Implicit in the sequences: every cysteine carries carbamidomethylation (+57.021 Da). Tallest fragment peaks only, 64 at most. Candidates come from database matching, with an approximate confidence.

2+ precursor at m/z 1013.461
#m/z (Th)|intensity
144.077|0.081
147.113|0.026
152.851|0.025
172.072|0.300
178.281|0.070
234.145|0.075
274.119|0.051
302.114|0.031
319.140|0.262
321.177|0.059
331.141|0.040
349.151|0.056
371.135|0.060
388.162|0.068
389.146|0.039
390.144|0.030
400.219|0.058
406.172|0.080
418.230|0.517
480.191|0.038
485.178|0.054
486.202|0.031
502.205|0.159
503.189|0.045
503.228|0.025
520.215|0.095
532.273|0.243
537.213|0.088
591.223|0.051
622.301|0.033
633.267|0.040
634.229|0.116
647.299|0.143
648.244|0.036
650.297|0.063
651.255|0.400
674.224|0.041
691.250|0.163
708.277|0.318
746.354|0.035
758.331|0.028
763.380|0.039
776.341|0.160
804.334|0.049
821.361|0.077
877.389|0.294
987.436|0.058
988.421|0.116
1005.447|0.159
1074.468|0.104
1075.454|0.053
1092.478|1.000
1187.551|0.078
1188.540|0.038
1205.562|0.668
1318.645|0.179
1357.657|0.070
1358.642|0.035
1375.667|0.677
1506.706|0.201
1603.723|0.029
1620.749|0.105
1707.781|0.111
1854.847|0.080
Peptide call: [Carbamyl]-QFSNMGLLSQTEDNPSSK, 0.90
Modified residues: carbamylation on the N-terminus
Chemical formula: C83H132N24O33S
Theoretical neutral mass: 2024.9109 Da
Matched intensity: 92%
Bonds covered: 17 of 17
Measured neutral mass: 2024.907 Da
Order not shown by the fragments: none
Interpreted peaks: a1 at 144.077; y1 at 147.113; b1 at 172.072; y2 at 234.145; b2-NH3 at 302.114; b2 at 319.140; y3 at 321.177; internal FSN-H2O at 331.141; internal FSN at 349.151; b3-H2O at 388.162; b3-NH3 at 389.146; internal SNMG at 390.144; y4-H2O at 400.219; b3 at 406.172; y4 at 418.230; internal FSNM at 480.191; b4-H2O at 502.205; b4-NH3 at 503.189; y9^2+ at 503.228; b4 at 520.215; y5 at 532.273; b5-NH3 at 634.229; y6 at 647.299; b5 at 651.255; b6-NH3 at 691.250; b6 at 708.277; y7-H2O at 758.331; y7 at 776.341; b7-NH3 at 804.334; b7 at 821.361; y8 at 877.389; y9-H2O at 987.436; y9-NH3 at 988.421; y9 at 1005.447; y10-H2O at 1074.468; y10-NH3 at 1075.454; y10 at 1092.478; y11-H2O at 1187.551; y11-NH3 at 1188.540; y11 at 1205.562; y12 at 1318.645; y13-H2O at 1357.657; y13-NH3 at 1358.642; y13 at 1375.667; y14 at 1506.706; y15-NH3 at 1603.723; y15 at 1620.749; y16 at 1707.781; y17 at 1854.847

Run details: The study covers Homo sapiens and Mus musculus. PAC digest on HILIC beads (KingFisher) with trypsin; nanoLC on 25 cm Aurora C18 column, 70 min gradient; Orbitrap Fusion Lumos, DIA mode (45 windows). Experimental condition: genotype: JMJD5 catalytically dead mutant. The proteins were cleaved with trypsin. Mass spectrometer: Orbitrap Fusion Lumos. Fragmentation method: HCD.